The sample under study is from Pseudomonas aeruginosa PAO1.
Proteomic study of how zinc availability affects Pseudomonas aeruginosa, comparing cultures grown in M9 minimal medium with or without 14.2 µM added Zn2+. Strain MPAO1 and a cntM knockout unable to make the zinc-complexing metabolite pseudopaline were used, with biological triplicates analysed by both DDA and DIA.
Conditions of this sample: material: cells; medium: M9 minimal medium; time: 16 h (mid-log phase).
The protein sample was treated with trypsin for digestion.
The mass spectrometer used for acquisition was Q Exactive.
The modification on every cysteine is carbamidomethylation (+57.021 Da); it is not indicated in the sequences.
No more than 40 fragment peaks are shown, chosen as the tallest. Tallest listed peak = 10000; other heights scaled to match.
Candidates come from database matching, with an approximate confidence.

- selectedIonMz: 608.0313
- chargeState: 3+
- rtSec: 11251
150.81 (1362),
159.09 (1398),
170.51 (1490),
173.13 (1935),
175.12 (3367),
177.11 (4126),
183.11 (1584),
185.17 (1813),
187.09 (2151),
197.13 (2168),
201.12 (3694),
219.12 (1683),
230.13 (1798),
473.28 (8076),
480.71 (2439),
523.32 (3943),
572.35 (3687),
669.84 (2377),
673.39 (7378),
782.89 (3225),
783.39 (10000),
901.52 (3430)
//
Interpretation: VPVINVSLVDLTVQVAR
Probability: 0.90
Alternatives: -
Modified residues: none; Formula: C82H144N22O24; Monoisotopic mass: 1821.0724 Da; Backbone bonds with an ion: 7 of 16; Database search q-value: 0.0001; Protein match: Glyceraldehyde-3-phosphate dehydrogenase (gap, P27726); Protein positions: 236-252; Precursor neutral mass: 1821.072 Da
Assignments:
y1 +R 175.12
y4 +QVA 473.28
y5 +V 572.35
y6 +T 673.39
y8 +DL 901.52
b2 +VP 197.13
b5 +VIN 523.32
internal SL-CO 173.13
internal SL-H2O 183.11
internal SL 201.12